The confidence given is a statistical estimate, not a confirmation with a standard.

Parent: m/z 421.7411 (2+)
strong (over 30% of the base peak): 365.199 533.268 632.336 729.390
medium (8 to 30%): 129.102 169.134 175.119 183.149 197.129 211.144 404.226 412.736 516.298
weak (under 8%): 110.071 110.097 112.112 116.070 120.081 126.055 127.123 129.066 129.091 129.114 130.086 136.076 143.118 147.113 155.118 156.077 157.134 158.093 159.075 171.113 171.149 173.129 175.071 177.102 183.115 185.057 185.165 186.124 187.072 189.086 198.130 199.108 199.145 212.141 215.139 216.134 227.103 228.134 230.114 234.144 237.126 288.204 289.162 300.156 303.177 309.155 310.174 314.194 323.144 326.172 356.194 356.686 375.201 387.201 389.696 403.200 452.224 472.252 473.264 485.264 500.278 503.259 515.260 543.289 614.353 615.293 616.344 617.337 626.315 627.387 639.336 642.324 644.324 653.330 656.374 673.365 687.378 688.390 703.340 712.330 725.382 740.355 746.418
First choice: LPVETQR (confidence 99%)
Modifications: none | Chemical formula: C36H63N11O12 | Calculated mass: 841.4658 Da | Matched intensity: 66% | Bonds covered: 6 of 6 | Species: Mus musculus | Precursor neutral mass: 841.468 Da | Termini: one end was not made by the enzyme | Stretches of unproven order: none
Assignments:
129.11: immonium R
158.09: y1-NH3
169.13: internal-PV-CO
175.12: y1
183.15: a2
197.13: internal-PV
198.13: internal-PV isotope
211.14: b2
230.11: internal-TQ
303.18: y2
326.17: internal-PVE
356.19: y6-H2O²⁺
356.69: y6-NH3²⁺
365.20: y6²⁺
387.20: y3-NH3
404.23: y3
412.74: precursor-H2O²⁺
515.26: y4-H2O
533.27: y4
632.34: y5
729.39: y6

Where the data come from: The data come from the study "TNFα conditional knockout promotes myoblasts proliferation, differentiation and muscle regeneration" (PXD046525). This sample is of Mus musculus origin. Sample details: material: primary myoblasts; genotype: floxed control (Tnf flox); time: 2 days differentiation; extract: cytoplasmic protein fraction. enzyme=trypsin. Recorded with HCD fragmentation (instrument: Orbitrap Exploris 480).